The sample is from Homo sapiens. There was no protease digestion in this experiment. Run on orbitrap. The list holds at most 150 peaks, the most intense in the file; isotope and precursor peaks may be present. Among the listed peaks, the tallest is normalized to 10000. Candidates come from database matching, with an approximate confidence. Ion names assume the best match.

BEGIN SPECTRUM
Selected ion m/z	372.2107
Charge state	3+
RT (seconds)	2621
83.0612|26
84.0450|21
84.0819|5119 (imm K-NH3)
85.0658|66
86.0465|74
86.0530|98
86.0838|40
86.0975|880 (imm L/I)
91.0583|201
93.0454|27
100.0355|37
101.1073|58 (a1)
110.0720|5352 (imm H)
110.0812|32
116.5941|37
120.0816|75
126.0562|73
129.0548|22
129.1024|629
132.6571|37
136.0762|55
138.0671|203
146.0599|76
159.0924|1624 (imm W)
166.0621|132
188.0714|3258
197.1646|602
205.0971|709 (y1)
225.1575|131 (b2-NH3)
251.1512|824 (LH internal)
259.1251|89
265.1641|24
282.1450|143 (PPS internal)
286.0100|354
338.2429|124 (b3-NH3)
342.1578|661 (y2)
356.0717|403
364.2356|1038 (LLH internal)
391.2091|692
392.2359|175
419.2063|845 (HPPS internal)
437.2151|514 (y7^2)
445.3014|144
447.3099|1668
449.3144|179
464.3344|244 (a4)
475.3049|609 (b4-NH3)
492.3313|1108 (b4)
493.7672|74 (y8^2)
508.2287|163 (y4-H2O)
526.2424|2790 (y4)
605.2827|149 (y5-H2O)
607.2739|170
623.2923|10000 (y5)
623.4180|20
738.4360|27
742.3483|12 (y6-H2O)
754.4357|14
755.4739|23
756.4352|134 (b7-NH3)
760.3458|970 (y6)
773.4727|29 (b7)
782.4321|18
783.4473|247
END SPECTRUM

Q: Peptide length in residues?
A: A total of 9 residues.

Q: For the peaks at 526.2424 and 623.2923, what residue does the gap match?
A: Here the gap is 97.0499, a match for proline (P) with its residue mass of 97.0528.

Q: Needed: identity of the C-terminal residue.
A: W (tryptophan).

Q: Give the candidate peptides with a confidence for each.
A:
  KLLHPPSHW (very strong)